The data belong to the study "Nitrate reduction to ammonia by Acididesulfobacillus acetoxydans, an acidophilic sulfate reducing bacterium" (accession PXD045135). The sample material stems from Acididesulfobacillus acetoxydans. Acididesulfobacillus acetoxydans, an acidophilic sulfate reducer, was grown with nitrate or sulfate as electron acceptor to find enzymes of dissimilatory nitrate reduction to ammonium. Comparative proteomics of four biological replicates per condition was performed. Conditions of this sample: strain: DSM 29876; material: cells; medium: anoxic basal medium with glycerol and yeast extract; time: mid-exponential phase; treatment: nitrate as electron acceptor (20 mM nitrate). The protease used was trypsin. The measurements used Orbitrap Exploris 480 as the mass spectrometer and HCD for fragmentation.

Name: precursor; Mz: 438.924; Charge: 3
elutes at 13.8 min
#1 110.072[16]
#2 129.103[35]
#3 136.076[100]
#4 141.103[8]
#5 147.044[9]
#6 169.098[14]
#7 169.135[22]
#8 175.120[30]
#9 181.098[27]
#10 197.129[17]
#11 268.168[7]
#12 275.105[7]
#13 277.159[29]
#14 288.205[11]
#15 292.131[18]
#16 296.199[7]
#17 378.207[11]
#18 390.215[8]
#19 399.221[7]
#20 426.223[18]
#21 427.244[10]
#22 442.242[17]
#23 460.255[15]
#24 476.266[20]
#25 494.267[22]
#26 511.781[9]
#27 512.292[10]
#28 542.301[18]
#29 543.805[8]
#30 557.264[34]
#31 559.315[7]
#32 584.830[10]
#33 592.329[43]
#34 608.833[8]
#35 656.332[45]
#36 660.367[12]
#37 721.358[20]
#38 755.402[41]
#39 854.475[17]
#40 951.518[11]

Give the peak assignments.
{"175.120": "y1 +R", "181.098": "y3 2+ +AD", "460.255": "y4 +V", "559.315": "y5 +V", "660.367": "y6 +T", "399.221": "y7 2+ +H", "512.292": "y9 2+ +LL", "442.242": "y4-H2O", "542.301": "y5-NH3", "390.215": "y7-H2O 2+", "584.830": "y10-H2O 2+", "110.072": "Imm-H", "136.076": "Imm-Y"}

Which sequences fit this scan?
KYLLHTVVADR (secure)
Looks chimeric with: YQAPVVVMHNR, 3+, precursor 438.57. Ions: b2 292.131, y3 426.223, y4 557.264, y5 656.332, y6 755.402, y7 854.475, y8 951.518